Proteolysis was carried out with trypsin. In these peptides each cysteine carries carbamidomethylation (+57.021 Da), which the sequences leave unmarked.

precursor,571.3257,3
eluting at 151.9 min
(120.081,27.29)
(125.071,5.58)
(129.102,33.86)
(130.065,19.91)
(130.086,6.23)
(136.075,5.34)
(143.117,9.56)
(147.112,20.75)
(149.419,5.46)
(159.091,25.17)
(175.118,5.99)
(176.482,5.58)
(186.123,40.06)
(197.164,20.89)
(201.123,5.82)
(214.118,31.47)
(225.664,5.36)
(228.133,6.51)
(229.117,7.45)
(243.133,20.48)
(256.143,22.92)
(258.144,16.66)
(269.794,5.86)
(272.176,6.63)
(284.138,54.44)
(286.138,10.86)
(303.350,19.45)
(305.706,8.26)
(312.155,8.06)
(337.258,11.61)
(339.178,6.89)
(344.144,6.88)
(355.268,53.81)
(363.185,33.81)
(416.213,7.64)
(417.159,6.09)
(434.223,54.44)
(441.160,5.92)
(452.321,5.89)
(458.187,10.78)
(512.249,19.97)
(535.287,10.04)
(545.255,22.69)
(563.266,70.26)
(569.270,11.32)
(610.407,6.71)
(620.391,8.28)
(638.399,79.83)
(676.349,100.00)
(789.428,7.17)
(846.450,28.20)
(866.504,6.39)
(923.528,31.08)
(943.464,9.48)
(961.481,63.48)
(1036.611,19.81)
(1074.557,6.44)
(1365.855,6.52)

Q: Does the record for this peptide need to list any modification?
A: No, none.

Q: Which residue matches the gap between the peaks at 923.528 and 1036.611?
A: The spacing comes out at 113.083. That corresponds to leucine or isoleucine (L/I), residue mass 113.084.

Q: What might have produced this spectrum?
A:
1) KLLPWIDGLLEASEK | confident

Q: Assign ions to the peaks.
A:
676.349 → y6
638.399 → b5
563.266 → y5
961.481 → y9
284.138 → int PW
434.223 → y4
355.268 → b3
129.102 → y1-H2O
363.185 → y3
923.528 → b8
846.450 → y8
159.091 → imm(W)
256.143 → int PW-CO
545.255 → y5-H2O
147.112 → y1
243.133 → int LE
512.249 → int PWID
130.065 → y2-NH3++
1036.611 → b9
258.144 → y2-H2O
337.258 → b3-H2O
569.270 → int PWIDG
286.138 → int IDG
943.464 → y9-H2O
620.391 → b5-H2O
416.213 → y4-H2O
229.117 → int ID
789.428 → y7
610.407 → a5
1074.557 → y10
866.504 → b7
130.086 → y1-NH3
417.159 → int EASE
452.321 → b4
201.123 → int ID-CO

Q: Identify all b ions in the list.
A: b3, b4, b5, b7, b8 and b9.

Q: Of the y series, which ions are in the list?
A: y1, y3, y4, y5, y6, y7, y8, y9 and y10.

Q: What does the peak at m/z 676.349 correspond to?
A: m/z 676.349 is labelled y6, which refers to the last 6 residues (LEASEK), charge 1+.

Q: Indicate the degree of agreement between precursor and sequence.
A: We calculate m/z 571.3258, so the error is -0.2 ppm.